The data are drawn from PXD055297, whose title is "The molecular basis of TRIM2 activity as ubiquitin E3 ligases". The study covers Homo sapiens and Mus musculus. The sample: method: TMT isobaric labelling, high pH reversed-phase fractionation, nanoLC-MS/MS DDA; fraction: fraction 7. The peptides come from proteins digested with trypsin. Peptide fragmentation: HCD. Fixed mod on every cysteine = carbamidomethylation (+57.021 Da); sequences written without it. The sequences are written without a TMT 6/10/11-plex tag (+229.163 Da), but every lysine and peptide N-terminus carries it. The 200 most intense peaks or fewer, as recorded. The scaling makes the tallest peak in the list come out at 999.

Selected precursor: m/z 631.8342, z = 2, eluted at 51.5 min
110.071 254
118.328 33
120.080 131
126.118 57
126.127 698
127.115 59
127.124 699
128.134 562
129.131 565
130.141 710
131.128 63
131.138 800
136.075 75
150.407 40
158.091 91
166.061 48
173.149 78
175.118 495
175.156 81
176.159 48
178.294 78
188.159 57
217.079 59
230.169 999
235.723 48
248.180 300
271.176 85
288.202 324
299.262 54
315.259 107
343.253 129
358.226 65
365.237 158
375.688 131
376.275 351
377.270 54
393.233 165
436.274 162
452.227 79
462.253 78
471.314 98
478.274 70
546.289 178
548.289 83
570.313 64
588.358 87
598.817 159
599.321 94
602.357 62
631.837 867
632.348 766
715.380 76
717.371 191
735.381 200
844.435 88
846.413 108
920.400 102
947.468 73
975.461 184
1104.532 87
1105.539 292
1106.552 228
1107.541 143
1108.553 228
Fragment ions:
ion	m/z
y1 +R	175.12
y2 +L	288.20
y4 +EE	546.29
y7 +QMD	920.40
b1 +L	343.25
b2 +Q	471.31
b3 +M	602.36
b4 +D	717.37
b5 +E	846.41
b6 +E	975.46
y1-NH3	158.09
y2-NH3	271.18
a1	315.26
a6	947.47
whole tag	230.17
reporter ion	126.12
reporter ion	126.13
reporter ion	127.12
reporter ion	128.13
reporter ion	129.13
reporter ion	130.14
reporter ion	131.14
Proposed peptide: LQMDEELR, probability 0.99
Molecular formula: C50[13C]4H92N13[15N]O18S | Matched intensity: 54%